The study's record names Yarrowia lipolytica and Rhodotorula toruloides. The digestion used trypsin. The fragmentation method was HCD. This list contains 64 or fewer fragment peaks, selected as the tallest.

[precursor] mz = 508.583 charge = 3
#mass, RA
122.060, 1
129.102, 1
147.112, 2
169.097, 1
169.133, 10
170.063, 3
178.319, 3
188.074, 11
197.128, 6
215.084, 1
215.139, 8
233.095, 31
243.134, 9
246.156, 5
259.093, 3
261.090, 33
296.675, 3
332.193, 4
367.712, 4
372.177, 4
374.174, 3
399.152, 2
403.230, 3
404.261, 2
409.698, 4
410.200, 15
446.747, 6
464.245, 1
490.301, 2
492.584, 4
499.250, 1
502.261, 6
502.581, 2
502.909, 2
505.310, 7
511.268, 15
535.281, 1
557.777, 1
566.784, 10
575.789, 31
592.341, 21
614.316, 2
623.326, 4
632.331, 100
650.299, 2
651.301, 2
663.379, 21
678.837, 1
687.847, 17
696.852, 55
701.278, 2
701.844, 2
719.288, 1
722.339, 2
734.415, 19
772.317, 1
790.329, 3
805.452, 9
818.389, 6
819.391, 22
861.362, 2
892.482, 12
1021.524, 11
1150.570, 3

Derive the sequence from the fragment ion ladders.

The 3+ precursor at m/z 508.583 corresponds to a neutral mass of 1522.727 Da.

Stepping through the y ions from the C-terminus, beginning from water plus a proton (19.018):
y1 147.112: +128.094 = K
y3 404.261: +257.149 = a gap, perhaps E + K, or R + T
y4 505.310: +101.049 = T
y5 592.341: +87.031 = S
y6 663.379: +71.038 = A
y7 734.415: +71.036 = A
y8 805.452: +71.037 = A
y9 892.482: +87.030 = S
y10 1021.524: +129.042 = E
y11 1150.570: +129.046 = E
Delta mass, final y ion to intact peptide (MH+): 373.16 = an open gap

b series, read from the N-terminus, beginning at a proton (1.007):
b2 261.090: +260.083 = a gap, perhaps E + M
b3 374.174: +113.084 = L/I
b? 719.288: +345.114 = an open gap
b? 790.329: +71.041 = A
b? 861.362: +71.033 = A

Combined: [260.083 Da]LEESAAAST[257.149 Da]K. These steps give only the mass of each gap. Any L could be I.

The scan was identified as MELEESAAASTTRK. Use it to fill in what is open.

- ME: calculated 260.083, observed 260.083
- TR: calculated 257.149, observed 257.149
The whole peptide comes to 1522.730 Da, against 1522.727 measured.

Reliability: 99%
Fragment matches:
mz,ion
129.10,y1-H2O
147.11,y1
215.14,internal EL-CO
233.10,a2
243.13,internal EL
259.09,internal EE
261.09,b2
296.68,y5++
332.19,y6++
367.71,y7++
372.18,internal ELE
374.17,b3
403.23,y8++
404.26,y3
446.75,y9++
502.26,y10-H2O++
502.58,precursor-H2O+++
502.91,precursor-NH3+++
505.31,y4
511.27,y10++
566.78,y11-H2O++
575.79,y11++
592.34,y5
623.33,y12-H2O++
632.33,y12++
663.38,y6
687.85,y13-H2O++
696.85,y13++
701.28,b6-H2O
719.29,b6
734.42,y7
772.32,b7-H2O
790.33,b7
805.45,y8
861.36,b8
892.48,y9
1021.52,y10
1150.57,y11